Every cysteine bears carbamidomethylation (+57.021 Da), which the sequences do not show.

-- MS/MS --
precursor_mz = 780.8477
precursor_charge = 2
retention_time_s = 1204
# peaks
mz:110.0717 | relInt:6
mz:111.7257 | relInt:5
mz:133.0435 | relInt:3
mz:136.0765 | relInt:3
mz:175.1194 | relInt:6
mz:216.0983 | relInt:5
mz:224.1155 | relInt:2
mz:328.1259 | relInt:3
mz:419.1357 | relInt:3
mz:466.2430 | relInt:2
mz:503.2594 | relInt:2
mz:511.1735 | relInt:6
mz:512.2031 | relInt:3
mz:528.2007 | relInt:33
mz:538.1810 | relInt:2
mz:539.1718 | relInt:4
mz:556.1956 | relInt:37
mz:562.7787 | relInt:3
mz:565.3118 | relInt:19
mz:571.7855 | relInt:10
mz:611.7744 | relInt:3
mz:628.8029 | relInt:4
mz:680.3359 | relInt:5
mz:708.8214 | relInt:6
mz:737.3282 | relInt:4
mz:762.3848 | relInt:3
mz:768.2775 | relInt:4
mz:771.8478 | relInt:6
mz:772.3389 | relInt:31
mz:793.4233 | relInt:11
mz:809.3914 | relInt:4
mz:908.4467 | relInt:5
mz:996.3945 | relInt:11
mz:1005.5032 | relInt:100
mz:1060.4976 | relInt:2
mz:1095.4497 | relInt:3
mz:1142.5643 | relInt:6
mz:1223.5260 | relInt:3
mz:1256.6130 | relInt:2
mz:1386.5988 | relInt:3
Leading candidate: SGCNHPDLDVQYR
Reliability: 99%
PTMs: only the fixed ones
Chemical formula: C64H97N21O23S
Calculated monoisotopic mass: 1559.6787 Da
Precursor mass error: +1.4 ppm
Share of listed intensity explained: 90%
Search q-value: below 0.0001
Residues whose order the peaks leave open: none
Peaks accounted for:
imm. H: 110.0717
imm. C(cam): 133.0435
imm. Y: 136.0765
y1: 175.1194
b4: 419.1357
y3: 466.2430
y8^2: 503.2594
a5: 528.2007
b5-H2O: 538.1810
b5-NH3: 539.1718
b5: 556.1956
y9-H2O^2: 562.7787
y4: 565.3118
y9^2: 571.7855
y10^2: 628.8029
y5: 680.3359
y11^2: 708.8214
y12^2: 737.3282
b7: 768.2775
p-H2O^2: 771.8478
p-NH3^2: 772.3389
y6: 793.4233
y7: 908.4467
b9: 996.3945
y8: 1005.5032
b10: 1095.4497
y9: 1142.5643
b11: 1223.5260
y10: 1256.6130

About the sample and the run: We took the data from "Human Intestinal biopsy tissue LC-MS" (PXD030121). Species sampled: Homo sapiens. Experimental condition: material: colon biopsy tissue; clinical group: severe ulcerative colitis; treatment: none (no infliximab history). Proteins were cut into peptides with trypsin. For these measurements the instrument was Orbitrap Exploris 480 and fragmentation was done by HCD.